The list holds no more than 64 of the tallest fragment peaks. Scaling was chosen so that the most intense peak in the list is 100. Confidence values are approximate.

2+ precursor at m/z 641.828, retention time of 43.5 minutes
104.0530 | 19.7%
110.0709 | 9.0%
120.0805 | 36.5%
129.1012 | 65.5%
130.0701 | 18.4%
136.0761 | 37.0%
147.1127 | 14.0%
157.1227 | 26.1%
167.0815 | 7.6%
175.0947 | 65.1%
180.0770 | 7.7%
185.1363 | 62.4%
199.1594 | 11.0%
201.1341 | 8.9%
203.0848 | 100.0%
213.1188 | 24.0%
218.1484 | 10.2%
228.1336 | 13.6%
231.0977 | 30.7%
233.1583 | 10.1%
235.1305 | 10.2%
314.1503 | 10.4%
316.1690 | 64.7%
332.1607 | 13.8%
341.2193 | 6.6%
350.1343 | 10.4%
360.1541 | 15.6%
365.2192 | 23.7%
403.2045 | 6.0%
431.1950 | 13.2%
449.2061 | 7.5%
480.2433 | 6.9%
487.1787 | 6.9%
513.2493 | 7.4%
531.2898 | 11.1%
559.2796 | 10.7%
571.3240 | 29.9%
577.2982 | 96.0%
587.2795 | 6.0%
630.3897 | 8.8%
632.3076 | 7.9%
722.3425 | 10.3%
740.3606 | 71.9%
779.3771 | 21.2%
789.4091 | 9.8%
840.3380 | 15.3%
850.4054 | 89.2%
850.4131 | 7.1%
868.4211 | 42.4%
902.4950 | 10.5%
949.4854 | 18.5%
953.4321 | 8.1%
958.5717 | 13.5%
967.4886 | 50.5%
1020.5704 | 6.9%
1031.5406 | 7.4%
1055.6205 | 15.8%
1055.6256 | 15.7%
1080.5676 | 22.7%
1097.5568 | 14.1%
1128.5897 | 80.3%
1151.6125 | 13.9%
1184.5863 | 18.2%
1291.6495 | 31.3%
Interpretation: MALVQYPDFAK
Conf.: 99%
Formula: C60H91N13O16S
Theoretical neutral mass: 1281.6427 Da
Intensity explained: 49%
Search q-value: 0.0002
Precursor neutral mass: 1281.641 Da
Residues the ladder does not order: none
Fragment matches: imm. M 104.0530 | imm. F 120.0805 | y1-H2O 129.1012 | imm. Y 136.0761 | y1 147.1127 | b2 203.0848 | y2 218.1484 | internal VQ 228.1336 | b3 316.1690 | internal LVQ 341.2193 | internal PDF 360.1541 | y3 365.2192 | internal PDFA 431.1950 | y4 480.2433 | y5 577.2982 | y6 740.3606 | y7-H2O 850.4131 | y7 868.4211 | y8-H2O 949.4854 | y8 967.4886 | y9 1080.5676 | y10 1151.6125

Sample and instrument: Protease used: trypsin.